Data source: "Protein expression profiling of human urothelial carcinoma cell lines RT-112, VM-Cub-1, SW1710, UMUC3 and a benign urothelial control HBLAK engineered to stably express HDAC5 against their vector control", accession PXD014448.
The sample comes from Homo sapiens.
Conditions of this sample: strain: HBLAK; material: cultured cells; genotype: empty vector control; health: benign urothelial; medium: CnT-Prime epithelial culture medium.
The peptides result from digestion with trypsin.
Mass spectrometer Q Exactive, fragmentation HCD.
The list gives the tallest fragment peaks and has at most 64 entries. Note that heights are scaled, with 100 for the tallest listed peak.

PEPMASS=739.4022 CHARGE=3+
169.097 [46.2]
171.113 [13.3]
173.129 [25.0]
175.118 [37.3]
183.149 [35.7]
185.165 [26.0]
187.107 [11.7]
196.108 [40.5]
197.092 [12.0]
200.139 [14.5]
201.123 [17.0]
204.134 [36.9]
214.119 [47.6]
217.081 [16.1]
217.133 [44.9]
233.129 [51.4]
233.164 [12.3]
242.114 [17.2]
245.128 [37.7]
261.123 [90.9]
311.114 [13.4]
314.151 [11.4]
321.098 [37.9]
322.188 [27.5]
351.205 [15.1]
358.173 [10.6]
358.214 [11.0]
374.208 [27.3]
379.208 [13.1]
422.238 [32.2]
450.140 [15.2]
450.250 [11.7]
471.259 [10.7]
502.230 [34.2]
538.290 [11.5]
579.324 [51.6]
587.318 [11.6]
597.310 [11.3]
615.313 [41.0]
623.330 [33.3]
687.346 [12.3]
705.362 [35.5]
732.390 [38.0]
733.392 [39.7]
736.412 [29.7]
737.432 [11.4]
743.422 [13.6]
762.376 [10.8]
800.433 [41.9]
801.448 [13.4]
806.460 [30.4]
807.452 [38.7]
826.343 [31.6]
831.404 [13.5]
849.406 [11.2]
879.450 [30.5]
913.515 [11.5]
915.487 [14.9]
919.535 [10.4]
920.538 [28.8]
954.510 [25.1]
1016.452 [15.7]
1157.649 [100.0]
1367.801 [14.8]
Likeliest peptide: [+57.0215]-SPPYIFSPIPFLGHAIAFGK
Match confidence: favoured
Observed mass: 2215.185 Da
Marked peaks:
169.097 [46.2] ?
171.113 [13.3] ?
173.129 [25.0] ?
175.118 [37.3] ?
183.149 [35.7] ?
185.165 [26.0] ?
187.107 [11.7] y2-17
196.108 [40.5] ?
197.092 [12.0] ?
200.139 [14.5] ?
201.123 [17.0] ?
204.134 [36.9] y2
214.119 [47.6] a2
217.081 [16.1] ?
217.133 [44.9] ?
233.129 [51.4] ?
233.164 [12.3] ?
242.114 [17.2] b2
245.128 [37.7] ?
261.123 [90.9] ?
311.114 [13.4] ?
314.151 [11.4] ?
321.098 [37.9] ?
322.188 [27.5] HAI internal
351.205 [15.1] y3
358.173 [10.6] PPY internal
358.214 [11.0] IPF internal
374.208 [27.3] PYI internal
379.208 [13.1] LGHA internal
422.238 [32.2] y4
450.140 [15.2] ?
450.250 [11.7] ?
471.259 [10.7] PPYI internal
502.230 [34.2] b4
538.290 [11.5] ?
579.324 [51.6] y11^2
587.318 [11.6] a5
597.310 [11.3] b5-18
615.313 [41.0] b5
623.330 [33.3] PFLGHA internal
687.346 [12.3] ?
705.362 [35.5] PPYIFS internal
732.390 [38.0] ?
733.392 [39.7] p-18^3
736.412 [29.7] ?
737.432 [11.4] ?
743.422 [13.6] y7
762.376 [10.8] b6
800.433 [41.9] y8
801.448 [13.4] y15^2
806.460 [30.4] ?
807.452 [38.7] ?
826.343 [31.6] ?
831.404 [13.5] b7-18
849.406 [11.2] b7
879.450 [30.5] ?
913.515 [11.5] y9
915.487 [14.9] ?
919.535 [10.4] ?
920.538 [28.8] ?
954.510 [25.1] ?
1016.452 [15.7] ?
1157.649 [100.0] y11
1367.801 [14.8] y13